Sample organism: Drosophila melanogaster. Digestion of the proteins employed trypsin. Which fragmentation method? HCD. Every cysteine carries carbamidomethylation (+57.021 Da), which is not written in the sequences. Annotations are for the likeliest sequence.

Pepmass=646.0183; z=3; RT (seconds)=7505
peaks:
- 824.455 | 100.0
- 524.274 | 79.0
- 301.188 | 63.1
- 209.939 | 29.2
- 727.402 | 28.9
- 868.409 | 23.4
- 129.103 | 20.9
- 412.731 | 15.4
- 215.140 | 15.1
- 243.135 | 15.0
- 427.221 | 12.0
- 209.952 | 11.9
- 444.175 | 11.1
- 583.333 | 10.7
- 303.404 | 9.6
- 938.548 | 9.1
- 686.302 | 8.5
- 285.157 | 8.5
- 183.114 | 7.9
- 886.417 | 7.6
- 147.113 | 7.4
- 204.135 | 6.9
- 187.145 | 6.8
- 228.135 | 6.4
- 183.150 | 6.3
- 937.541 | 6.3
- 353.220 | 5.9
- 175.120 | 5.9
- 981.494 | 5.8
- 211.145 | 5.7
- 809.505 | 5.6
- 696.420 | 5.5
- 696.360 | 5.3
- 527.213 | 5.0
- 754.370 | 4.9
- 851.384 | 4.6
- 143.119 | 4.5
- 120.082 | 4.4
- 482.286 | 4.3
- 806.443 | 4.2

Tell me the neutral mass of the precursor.
Subtract 1.00728 from the m/z and multiply the result by 3: 1935.033 Da.

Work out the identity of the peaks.
824.455 y8+; 524.274 internal PPLTD; 301.188 y3+; 727.402 y7+; 868.409 b8-H2O+; 129.103 y1-H2O+; 412.731 y8++; 215.140 a2+; 243.135 b2+; 427.221 internal PLTD; 444.175 internal VNDD; 686.302 b6+; 886.417 b8+; 147.113 y1+; 204.135 y2+; 183.150 internal LP-CO; 937.541 y9+; 981.494 b9-H2O+; 211.145 internal LP; 806.443 y8-H2O+

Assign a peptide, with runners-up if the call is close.
LEVNDDVTLLPPLTDPGK - high, 99%

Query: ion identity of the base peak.
At m/z 824.455 the ion is y8+, which denotes the last 8 residues (PPLTDPGK), charge 1+.

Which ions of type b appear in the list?
b2, b6 and b8.

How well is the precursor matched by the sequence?
The theoretical m/z is 646.0140, which gives an error of +6.7 ppm.

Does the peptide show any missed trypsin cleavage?
Zero missed sites.